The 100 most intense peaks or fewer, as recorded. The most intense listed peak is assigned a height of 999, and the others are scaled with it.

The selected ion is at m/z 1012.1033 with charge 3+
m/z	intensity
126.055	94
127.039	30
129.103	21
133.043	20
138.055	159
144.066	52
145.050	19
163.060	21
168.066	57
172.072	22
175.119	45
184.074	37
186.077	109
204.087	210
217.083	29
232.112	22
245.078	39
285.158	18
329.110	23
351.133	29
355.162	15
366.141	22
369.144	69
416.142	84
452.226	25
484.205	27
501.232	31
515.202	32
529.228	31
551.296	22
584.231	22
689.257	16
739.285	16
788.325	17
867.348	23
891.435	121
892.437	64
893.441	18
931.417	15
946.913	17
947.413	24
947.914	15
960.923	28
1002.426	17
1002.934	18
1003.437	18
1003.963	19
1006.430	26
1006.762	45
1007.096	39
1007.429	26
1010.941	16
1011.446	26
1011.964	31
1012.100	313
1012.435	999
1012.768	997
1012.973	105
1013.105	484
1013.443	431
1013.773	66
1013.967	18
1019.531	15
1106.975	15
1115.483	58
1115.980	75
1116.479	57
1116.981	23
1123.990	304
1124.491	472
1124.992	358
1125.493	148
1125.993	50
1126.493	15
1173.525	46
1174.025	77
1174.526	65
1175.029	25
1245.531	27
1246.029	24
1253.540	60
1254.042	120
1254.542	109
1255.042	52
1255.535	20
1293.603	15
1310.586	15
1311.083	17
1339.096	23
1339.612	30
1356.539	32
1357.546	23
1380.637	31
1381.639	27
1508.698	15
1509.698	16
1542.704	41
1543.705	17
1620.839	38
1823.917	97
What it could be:
#1 DENGLC[Carbamidomethyl]VPEQSC[Carbamidomethyl]HQSC[Carbamidomethyl]NKPNEVYNR 99%
Share of listed intensity explained: 71% | From protein: Zonadhesin-like (A0A8R2R4Q9)
Interpreted peaks:
1012.435,parent+++ isotope
1012.768,parent+++ 2nd isotope
1013.105,parent+++ 3rd isotope
1124.491,y18++ isotope
1124.992,y18++ 2nd isotope
1012.100,parent+++
1123.990,y18++
1125.493,y18++ 3rd isotope
891.435,y7
1254.042,y20++ isotope
1254.542,y20++ 2nd isotope
416.142,b4
1174.025,y19++ isotope
1115.980,y18-NH3++ isotope
1174.526,y19++ 2nd isotope
892.437,y7 isotope
1253.540,y20++
1115.483,y18-NH3++
1116.479,y18-NH3++ 2nd isotope
1255.042,y20++ 3rd isotope
1173.525,y19++
1006.762,parent-NH3+++ isotope
175.119,y1
245.078,b2
1007.096,parent-NH3+++ 2nd isotope
501.232,a5
529.228,b5
1380.637,y11
217.083,a2
1381.639,y11 isotope
1006.430,parent-NH3+++
1007.429,parent-NH3+++ 3rd isotope
1175.029,y19++ 3rd isotope
452.226,y3
947.413,y15++ isotope
1116.981,y18-NH3++ 3rd isotope
551.296,y4
133.043,immonium C(cam)
1002.934,y16-NH3++ isotope
1003.437,y16-NH3++ 2nd isotope
893.441,y7 2nd isotope
285.158,NGL internal
788.325,b7
946.913,y15++
1002.426,y16-NH3++
739.285,PEQSC[Carbamidomethyl]H internal
689.257,b6
1509.698,y12 isotope
1508.698,y12
947.914,y15++ 2nd isotope
355.162,PEQ internal
1019.531,y8
1293.603,y10

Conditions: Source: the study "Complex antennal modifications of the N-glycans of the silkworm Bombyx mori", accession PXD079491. Sample organism: Bombyx mori. Silkworm proteins, HILIC-enriched and trypsin-digested in solution (or gel bands in-gel digested), run on an Ultimate 3000 nano-HPLC with PepMap precolumn and a Q Exactive HF by LC-MS/MS. Sample details: extract: HILIC glycopeptide enrichment, trypsin in-solution digest. Digestion: trypsin. MS2 spectra: HCD, acquired on Q Exactive HF.